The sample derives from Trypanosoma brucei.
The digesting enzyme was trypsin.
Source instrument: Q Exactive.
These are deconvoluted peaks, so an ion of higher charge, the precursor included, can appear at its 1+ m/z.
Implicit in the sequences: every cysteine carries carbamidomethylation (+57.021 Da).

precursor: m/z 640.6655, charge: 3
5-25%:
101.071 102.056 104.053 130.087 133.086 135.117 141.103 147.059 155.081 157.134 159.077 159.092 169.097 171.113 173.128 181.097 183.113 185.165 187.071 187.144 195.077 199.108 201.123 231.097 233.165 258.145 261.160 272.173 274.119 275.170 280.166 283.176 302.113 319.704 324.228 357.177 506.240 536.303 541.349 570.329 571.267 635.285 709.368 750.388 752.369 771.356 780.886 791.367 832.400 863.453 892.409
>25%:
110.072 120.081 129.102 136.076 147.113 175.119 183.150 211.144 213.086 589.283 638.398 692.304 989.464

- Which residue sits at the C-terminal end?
  Lysine, written K.

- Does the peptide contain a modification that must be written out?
  Negative.

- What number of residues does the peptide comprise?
  Number of residues: 17.

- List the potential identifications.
  ETLPIIYTPTVGEACQK (0.99)

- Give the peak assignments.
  {"immonium Q": 101.07, "a1": 102.06, "y1-H2O": 129.10, "y1-NH3": 130.09, "immonium Y": 136.08, "y1": 147.11, "b2-H2O": 213.09, "b2": 231.10, "y2-NH3": 258.15, "y2": 275.17, "internal LPI": 324.23, "internal VGEA": 357.18, "y4": 506.24, "b5-H2O": 536.30, "y5": 635.29, "y6": 692.30, "y7": 791.37, "y8": 892.41, "y9": 989.46}

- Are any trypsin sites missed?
  None present.

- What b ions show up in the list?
  b2.

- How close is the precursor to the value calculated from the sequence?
  The error is +1.9 ppm relative to the theoretical m/z of 640.6643.

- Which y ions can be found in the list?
  y1, y2, y4, y5, y6, y7, y8 and y9.